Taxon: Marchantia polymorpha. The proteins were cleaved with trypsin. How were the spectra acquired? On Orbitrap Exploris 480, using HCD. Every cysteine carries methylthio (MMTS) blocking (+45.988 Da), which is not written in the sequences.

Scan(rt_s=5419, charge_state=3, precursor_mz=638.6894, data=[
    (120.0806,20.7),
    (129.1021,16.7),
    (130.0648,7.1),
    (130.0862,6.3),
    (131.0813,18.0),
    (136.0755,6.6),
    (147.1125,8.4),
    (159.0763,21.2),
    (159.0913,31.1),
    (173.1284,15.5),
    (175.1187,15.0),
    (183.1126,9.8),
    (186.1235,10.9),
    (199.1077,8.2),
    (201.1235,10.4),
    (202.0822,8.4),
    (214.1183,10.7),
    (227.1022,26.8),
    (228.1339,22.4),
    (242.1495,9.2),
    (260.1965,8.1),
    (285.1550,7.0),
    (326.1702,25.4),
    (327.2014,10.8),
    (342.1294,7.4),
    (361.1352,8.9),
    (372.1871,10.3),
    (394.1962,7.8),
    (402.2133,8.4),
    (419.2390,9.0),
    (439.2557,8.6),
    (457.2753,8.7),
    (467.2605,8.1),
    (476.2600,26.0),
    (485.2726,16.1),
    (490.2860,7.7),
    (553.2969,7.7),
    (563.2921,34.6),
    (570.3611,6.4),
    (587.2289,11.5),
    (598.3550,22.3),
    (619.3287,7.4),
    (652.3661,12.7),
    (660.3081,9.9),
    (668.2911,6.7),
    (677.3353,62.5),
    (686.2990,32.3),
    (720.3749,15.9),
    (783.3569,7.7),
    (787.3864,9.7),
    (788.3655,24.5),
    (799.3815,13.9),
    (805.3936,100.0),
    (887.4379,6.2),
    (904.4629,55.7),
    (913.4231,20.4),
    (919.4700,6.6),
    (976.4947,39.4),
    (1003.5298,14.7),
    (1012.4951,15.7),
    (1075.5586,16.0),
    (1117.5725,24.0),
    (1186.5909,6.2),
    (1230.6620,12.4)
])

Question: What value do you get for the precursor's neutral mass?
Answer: 1913.046 Da; that is (m/z − 1.00728) times 3.

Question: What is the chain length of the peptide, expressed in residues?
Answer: The peptide has 19 residues.

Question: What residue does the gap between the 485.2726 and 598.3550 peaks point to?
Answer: Peak-to-peak difference 113.0824; matches leucine or isoleucine (L/I), residue mass 113.0841.

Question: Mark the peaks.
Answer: y1 +K (147.1125); y2 +L (260.1965); y4 +TE (490.2860); y5 +E (619.3287); y6 +T (720.3749); y8 +AQ (919.4700); y9 +G (976.4947); y10 +V (1075.5586); b2 +LS (201.1235); b6 (485.2726); b7 +I (598.3550); y1-H2O (129.1021); y1-NH3 (130.0862); y11-NH3 (1186.5909); b2-H2O (183.1126); b6-H2O (467.2605); a2 (173.1284); a6 (457.2753); a7 (570.3611)

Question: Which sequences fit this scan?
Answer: LSGGVAIIQVGAQTETELK [secure, 99%]
Further peaks fit a co-eluting peptide: ASSDPEVINVVQNSGPFR, 3+, precursor 639.32. Ions: b2 (159.0763); y1 (175.1187); b4 (361.1352); y3 (419.2390); y4 (476.2600); y5 (563.2921); b6 (587.2289); y6 (677.3353); b7 (686.2990); b8 (799.3815); y7 (805.3936); y8 (904.4629); b9 (913.4231); y9 (1003.5298); b10 (1012.4951); y10 (1117.5725); y11 (1230.6620)